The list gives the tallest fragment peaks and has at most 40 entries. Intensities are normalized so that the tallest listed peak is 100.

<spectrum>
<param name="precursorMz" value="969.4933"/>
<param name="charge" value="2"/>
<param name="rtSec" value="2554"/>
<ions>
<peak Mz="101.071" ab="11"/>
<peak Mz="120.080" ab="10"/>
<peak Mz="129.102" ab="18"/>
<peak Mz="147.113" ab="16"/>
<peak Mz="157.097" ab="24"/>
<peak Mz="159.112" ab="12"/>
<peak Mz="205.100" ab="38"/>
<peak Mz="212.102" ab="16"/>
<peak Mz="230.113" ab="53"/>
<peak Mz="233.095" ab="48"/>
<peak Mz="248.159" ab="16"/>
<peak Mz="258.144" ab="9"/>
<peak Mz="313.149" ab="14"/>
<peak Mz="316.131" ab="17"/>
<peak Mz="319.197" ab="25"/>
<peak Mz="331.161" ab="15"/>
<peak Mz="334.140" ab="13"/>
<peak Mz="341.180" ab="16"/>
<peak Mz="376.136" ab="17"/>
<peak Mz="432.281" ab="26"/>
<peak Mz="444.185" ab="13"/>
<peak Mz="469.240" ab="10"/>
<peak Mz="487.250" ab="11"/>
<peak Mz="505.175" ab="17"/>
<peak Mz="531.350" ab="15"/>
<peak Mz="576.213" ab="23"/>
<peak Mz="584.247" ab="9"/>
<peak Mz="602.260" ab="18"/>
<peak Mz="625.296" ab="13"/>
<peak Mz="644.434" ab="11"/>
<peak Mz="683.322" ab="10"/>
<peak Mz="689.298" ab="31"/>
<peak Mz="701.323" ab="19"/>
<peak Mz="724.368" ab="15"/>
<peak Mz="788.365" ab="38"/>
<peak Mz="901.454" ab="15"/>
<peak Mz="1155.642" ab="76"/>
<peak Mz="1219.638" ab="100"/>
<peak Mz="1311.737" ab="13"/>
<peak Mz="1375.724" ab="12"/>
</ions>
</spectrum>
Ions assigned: no ion series assigned
Matches: unidentified

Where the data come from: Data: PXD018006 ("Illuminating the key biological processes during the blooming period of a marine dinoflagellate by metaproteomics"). Derived from Prorocentrum donghaiense. The sample: material: cells (field phytoplankton); setting: coastal sea, dinoflagellate bloom area; extract: tryptic peptides, high-pH reversed-phase fraction. The peptides result from digestion with trypsin. Recorded with HCD fragmentation (instrument: Q Exactive HF).